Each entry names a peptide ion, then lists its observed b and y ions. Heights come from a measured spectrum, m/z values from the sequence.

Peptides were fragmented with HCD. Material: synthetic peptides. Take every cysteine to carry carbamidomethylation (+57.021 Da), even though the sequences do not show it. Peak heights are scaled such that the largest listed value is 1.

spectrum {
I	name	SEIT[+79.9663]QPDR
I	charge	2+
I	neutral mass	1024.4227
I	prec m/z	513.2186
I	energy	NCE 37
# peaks
175.1190 (0.480) y1;
217.0819 (0.860) b2;
290.1459 (0.050) y2;
330.1660 (0.030) b3;
387.1987 (1.000) y3;
515.2573 (0.240) y4;
696.2712 (0.010) y5
}

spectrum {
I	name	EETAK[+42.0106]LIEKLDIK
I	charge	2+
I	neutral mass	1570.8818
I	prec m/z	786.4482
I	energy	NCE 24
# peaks
147.1128 (0.250) y1;
260.1969 (1.000) y2;
375.2238 (0.110) y3;
488.3079 (0.090) y4;
606.8817 (0.130) y10^2;
616.4028 (0.120) y5;
656.8534 (0.130) b11^2;
657.4056 (0.470) y11^2;
745.4454 (0.110) y6;
858.5295 (0.390) y7;
956.4935 (0.150) b8;
971.6136 (0.380) y8;
1141.7191 (0.100) y9;
1197.6725 (0.080) b10;
1312.6995 (0.800) b11;
1425.7836 (0.110) b12
}

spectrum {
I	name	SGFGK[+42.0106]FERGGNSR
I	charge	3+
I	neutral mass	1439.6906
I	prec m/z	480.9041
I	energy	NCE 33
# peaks
145.0608 (0.050) b2;
175.1190 (0.020) y1;
292.1292 (0.010) b3;
323.6726 (0.040) y6^2;
388.1939 (0.030) y7^2;
433.2154 (0.070) y4;
461.7281 (0.170) y8^2;
490.2368 (0.020) y5;
546.7809 (0.130) y9^2;
575.2916 (1.000) y10^2;
648.8258 (0.310) y11^2;
677.3365 (0.180) y12^2
}

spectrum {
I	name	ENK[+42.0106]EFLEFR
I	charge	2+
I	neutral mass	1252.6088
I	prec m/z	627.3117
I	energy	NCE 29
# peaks
175.1190 (0.170) y1;
244.0928 (0.040) b2;
322.1874 (0.480) y2;
414.1983 (0.090) b3;
451.2299 (0.520) y3;
505.7689 (0.130) y7^2;
564.3140 (0.600) y4;
711.3824 (1.000) y5;
840.4250 (0.810) y6;
1010.5306 (0.280) y7
}

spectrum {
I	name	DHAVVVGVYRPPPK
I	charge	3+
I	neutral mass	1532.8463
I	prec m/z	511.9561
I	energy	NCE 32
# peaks
147.1128 (0.040) y1;
171.1128 (0.150) y3^2;
244.1656 (0.120) y2;
253.0931 (1.000) b2;
311.1714 (0.100) b6^2;
324.1302 (0.470) b3;
339.6821 (0.030) b7^2;
341.2183 (0.100) y3;
379.2214 (0.070) y6^2;
389.2163 (0.020) b8^2;
423.1987 (0.400) b4;
428.7556 (0.050) y7^2;
438.2711 (0.290) y4;
457.2664 (0.120) y8^2;
506.8005 (0.220) y9^2;
522.2671 (0.530) b5;
548.7985 (0.840) b10^2;
556.3348 (0.140) y10^2;
594.3722 (0.100) y5;
597.3250 (0.160) b11^2;
605.8690 (0.110) y11^2;
621.3355 (0.100) b6;
641.3875 (0.170) y12^2;
645.8513 (0.020) b12^2;
678.3569 (0.200) b7;
757.4355 (0.430) y6;
777.4254 (0.040) b8;
856.5040 (0.090) y7;
913.5254 (0.560) y8;
1012.5938 (0.230) y9;
1111.6622 (0.050) y10
}

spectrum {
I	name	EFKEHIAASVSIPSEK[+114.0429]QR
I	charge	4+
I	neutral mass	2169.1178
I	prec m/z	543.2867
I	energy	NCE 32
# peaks
175.1190 (0.070) y1;
277.1183 (0.020) b2;
303.1775 (0.070) y2;
381.1987 (0.020) y5^2;
392.7030 (0.010) b6^2;
405.2133 (0.020) b3;
428.2216 (0.010) b7^2;
429.7250 (0.970) y6^2;
463.7402 (0.030) b8^2;
486.2671 (0.020) y7^2;
507.2562 (0.110) b9^2;
545.3154 (0.170) y3;
556.7904 (0.030) b10^2;
579.3173 (0.020) y9^2;
600.3064 (0.100) b11^2;
671.3148 (0.070) b5;
674.3580 (0.200) y4;
761.3900 (0.580) y5;
784.3988 (0.040) b6;
855.4359 (0.030) b7;
858.4428 (1.000) y6;
926.4730 (0.040) b8;
1013.5051 (0.050) b9;
1058.5588 (0.030) y8;
1112.5735 (0.020) b10;
1199.6055 (0.040) b11
}

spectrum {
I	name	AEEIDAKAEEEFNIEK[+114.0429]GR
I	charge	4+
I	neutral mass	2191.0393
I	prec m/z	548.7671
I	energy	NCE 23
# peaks
175.1190 (0.020) y1;
201.0870 (0.670) b2;
232.1404 (0.100) y2;
237.6428 (0.010) y3^2;
302.1641 (0.050) y4^2;
330.1296 (0.180) b3;
358.7061 (0.100) y5^2;
415.7276 (0.070) y6^2;
443.2137 (0.040) b4;
474.2783 (0.210) y3;
489.2618 (0.080) y7^2;
521.9302 (0.020) y12^3;
543.7511 (0.020) b10^2;
545.6093 (0.150) y13^3;
553.7831 (0.020) y8^2;
558.2406 (0.050) b5;
583.9516 (0.270) y14^3;
603.3209 (0.590) y4;
608.2724 (0.080) b11^2;
618.3044 (0.030) y9^2;
621.6463 (0.320) y15^3;
629.2777 (0.020) b6;
664.6605 (1.000) y16^3;
681.8066 (0.050) b12^2;
682.8257 (0.030) y10^2;
707.6747 (0.150) y17^3;
716.4050 (0.180) y5;
718.3442 (0.040) y11^2;
738.8281 (0.080) b13^2;
757.3727 (0.020) b7;
782.3917 (0.010) y12^2;
795.3701 (0.020) b14^2;
817.9103 (0.030) y13^2;
830.4479 (0.110) y6;
875.4238 (0.090) y14^2;
931.9658 (0.020) y15^2;
977.5163 (0.020) y7;
1215.5376 (0.030) b11;
1362.6060 (0.010) b12
}

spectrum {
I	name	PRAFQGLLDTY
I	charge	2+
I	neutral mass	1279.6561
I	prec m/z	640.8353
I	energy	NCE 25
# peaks
182.0812 (0.490) y1;
254.1611 (0.060) b2;
283.1288 (0.670) y2;
329.1770 (0.030) b6^2;
385.7190 (0.180) b7^2;
398.1558 (0.140) y3;
442.2610 (0.110) b8^2;
472.2667 (0.100) b4;
499.7745 (0.820) b9^2;
511.2399 (0.100) y4;
550.2984 (1.000) b10^2;
600.3253 (0.240) b5;
624.3239 (0.010) y5;
657.3467 (0.160) b6;
681.3454 (0.030) y6;
770.4308 (0.830) b7;
809.4039 (0.030) y7;
883.5148 (0.900) b8;
998.5418 (0.960) b9;
1099.5895 (0.390) b10
}

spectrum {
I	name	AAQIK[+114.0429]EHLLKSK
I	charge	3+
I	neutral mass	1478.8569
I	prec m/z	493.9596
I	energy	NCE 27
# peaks
143.0815 (0.320) b2;
147.1128 (0.030) y1;
234.1448 (0.100) y2;
271.1401 (0.180) b3;
362.2398 (0.060) y3;
363.2371 (0.040) y6^2;
384.2242 (0.020) b4;
427.7584 (0.050) y7^2;
475.3239 (0.060) y4;
548.8273 (0.490) y8^2;
588.4079 (0.050) y5;
605.3693 (1.000) y9^2;
623.8669 (0.010) b10^2;
669.3986 (0.610) y10^2;
704.9172 (0.270) y11^2;
725.4669 (0.040) y6;
854.5094 (0.040) y7;
1096.6473 (0.020) y8
}

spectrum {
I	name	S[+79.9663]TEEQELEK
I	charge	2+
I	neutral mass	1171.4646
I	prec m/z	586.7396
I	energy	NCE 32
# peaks
147.1128 (0.470) y1;
269.0533 (0.030) b2;
276.1554 (0.230) y2;
323.6740 (0.010) y5^2;
389.2395 (0.240) y3;
518.2820 (0.200) y4;
646.3406 (0.320) y5;
775.3832 (1.000) y6;
904.4258 (0.420) y7;
1005.4735 (0.130) y8
}

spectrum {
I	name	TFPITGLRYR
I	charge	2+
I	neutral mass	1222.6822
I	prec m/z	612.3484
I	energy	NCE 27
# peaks
175.1190 (0.070) y1;
249.1234 (0.080) b2;
338.1823 (0.020) y2;
346.1761 (0.020) b3;
383.2219 (0.010) y6^2;
488.2903 (1.000) y8^2;
494.2834 (0.020) y3;
561.8246 (0.080) y9^2;
664.3889 (0.030) y5;
765.4366 (0.050) y6;
878.5207 (0.020) y7;
886.5145 (0.020) b8;
975.5734 (0.150) y8;
1049.5779 (0.030) b9
}

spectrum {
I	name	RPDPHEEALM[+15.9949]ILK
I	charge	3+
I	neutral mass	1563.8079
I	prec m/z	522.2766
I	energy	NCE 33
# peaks
147.1128 (0.190) y1;
254.1611 (0.020) b2;
260.1969 (0.130) y2;
302.1535 (0.060) b5^2;
366.6748 (0.050) b6^2;
369.1881 (1.000) b3;
373.2809 (0.020) y3;
431.1961 (0.090) b7^2;
466.2408 (0.060) b4;
466.7147 (0.210) b8^2;
520.3163 (0.020) y4;
523.2567 (0.150) b9^2;
550.2944 (0.220) y9^2;
596.7744 (0.190) b10^2;
598.8208 (0.280) y10^2;
603.2997 (0.050) b5;
704.4375 (0.040) y6;
833.4801 (0.070) y7;
962.5227 (0.170) y8;
1045.5061 (0.020) b9
}

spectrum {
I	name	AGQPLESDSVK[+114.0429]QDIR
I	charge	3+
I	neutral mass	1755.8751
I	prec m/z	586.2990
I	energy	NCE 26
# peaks
129.0659 (0.070) b2;
175.1190 (0.010) y1;
257.1244 (0.120) b3;
288.2030 (0.100) y2;
387.2169 (0.030) y5^2;
403.2299 (0.020) y3;
480.2671 (0.010) y7^2;
531.2885 (0.050) y4;
581.2966 (0.040) y9^2;
645.8179 (0.050) y10^2;
702.3599 (0.050) y11^2;
750.8863 (1.000) y12^2;
773.4265 (0.060) y5;
872.4948 (0.010) y6;
959.5269 (0.030) y7;
1074.5538 (0.010) y8;
1161.5858 (0.040) y9;
1290.6284 (0.030) y10
}